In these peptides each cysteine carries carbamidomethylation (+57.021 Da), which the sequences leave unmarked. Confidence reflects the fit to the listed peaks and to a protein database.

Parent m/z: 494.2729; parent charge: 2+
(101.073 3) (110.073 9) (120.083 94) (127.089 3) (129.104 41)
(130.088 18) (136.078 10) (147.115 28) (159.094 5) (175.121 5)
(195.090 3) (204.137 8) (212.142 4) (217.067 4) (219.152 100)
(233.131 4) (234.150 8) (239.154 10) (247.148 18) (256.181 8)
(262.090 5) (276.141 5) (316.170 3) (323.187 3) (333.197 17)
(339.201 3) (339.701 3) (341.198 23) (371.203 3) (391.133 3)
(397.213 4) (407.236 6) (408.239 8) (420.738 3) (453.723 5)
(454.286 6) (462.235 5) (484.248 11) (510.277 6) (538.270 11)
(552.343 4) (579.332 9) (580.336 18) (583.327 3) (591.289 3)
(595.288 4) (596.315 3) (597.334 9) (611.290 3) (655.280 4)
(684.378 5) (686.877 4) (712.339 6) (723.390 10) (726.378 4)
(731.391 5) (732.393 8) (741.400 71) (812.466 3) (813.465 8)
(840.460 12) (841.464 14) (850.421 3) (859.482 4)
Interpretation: FVGTEIHGK [confident, 99%]
Chemical formula: C45H70N12O13; Observed mass: 986.531 Da; Stretches of unproven order: none
Peak identities: {"110.07": "immonium H", "120.08": "immonium F", "129.10": "y1-H2O", "130.09": "y1-NH3", "147.12": "y1", "195.09": "int HG", "204.14": "y2", "219.15": "a2", "247.15": "b2", "323.19": "y3-H2O", "341.20": "y3", "371.20": "y7++", "420.74": "y8++", "454.29": "y4", "583.33": "y5", "684.38": "y6", "723.39": "y7-H2O", "741.40": "y7"}
Apparently also in the isolation window: M(+15.99)NELSYSK (2+, m/z 494.23): y2 234.15, b2 262.09, b3 391.13, y3 397.21, y4 484.25, y5 597.33, y6 726.38

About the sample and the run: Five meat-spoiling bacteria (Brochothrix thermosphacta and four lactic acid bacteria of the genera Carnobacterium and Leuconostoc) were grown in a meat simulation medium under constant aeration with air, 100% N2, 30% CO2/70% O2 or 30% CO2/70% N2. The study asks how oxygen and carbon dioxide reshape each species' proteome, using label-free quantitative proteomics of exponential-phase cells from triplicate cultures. Experimental condition: material: bacterial cells; medium: meat simulation medium; time: exponential growth phase. Peptides were produced with trypsin as the protease. Fragment spectra were generated by HCD and measured on Q Exactive HF-X.